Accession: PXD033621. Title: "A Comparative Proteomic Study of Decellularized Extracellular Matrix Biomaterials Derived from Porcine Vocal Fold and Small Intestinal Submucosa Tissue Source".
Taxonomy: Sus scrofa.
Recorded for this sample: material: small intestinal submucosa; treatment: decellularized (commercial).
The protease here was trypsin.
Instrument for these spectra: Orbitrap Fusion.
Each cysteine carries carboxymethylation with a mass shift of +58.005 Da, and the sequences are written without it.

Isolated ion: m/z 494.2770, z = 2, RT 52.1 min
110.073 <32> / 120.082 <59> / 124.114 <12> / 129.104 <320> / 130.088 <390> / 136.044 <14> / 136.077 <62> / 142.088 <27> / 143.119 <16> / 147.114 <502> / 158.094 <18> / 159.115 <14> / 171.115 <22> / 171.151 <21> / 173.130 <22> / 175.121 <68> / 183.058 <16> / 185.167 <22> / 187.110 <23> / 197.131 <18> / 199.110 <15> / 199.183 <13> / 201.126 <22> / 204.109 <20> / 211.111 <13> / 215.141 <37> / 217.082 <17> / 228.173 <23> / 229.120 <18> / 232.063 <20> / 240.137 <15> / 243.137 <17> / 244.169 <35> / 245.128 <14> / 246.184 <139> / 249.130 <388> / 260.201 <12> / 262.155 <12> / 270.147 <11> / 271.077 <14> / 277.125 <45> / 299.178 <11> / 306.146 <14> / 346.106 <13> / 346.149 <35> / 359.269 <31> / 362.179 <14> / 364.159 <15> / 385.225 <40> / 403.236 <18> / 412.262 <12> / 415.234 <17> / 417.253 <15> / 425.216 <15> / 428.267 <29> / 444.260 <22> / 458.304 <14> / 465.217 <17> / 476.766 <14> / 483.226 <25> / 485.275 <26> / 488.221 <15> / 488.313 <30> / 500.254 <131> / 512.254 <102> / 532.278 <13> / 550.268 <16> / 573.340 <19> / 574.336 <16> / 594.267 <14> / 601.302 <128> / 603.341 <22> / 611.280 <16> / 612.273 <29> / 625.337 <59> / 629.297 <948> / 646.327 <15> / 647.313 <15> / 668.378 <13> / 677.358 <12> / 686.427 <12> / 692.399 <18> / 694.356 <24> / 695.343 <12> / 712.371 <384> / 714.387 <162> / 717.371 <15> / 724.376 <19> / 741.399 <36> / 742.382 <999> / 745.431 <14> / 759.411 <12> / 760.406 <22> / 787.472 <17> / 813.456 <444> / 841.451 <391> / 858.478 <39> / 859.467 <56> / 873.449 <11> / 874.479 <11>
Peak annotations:
147.114	y(1) +K
246.184	y(2) +V
359.269	y(3) +L
488.313	y(4) +E
603.341	y(5) +D
142.088	b(1) +(+27.99)-L
229.120	b(2) +S
385.225	b(3) +R
500.254	b(4) +D
629.297	b(5) +E
742.382	b(6) +L
841.451	b(7) +V
129.104	y(1)-H2O
130.088	y(1)-NH3
228.173	y(2)-H2O
211.111	b(2)-H2O
483.226	b(4)-NH3
611.280	b(5)-H2O
612.273	b(5)-NH3
306.146	b(5)-H2O++
724.376	b(6)-H2O
201.126	a(2)
601.302	a(5)
714.387	a(6)
813.456	a(7)
485.275	parent-H2O++
215.141	int. EL-CO
243.137	int. EL
ID: (+27.99)-LSRDELVK (more likely than not); alternatively LS(+27.99)RDELVK (less likely)
These differ only in where the modification sits.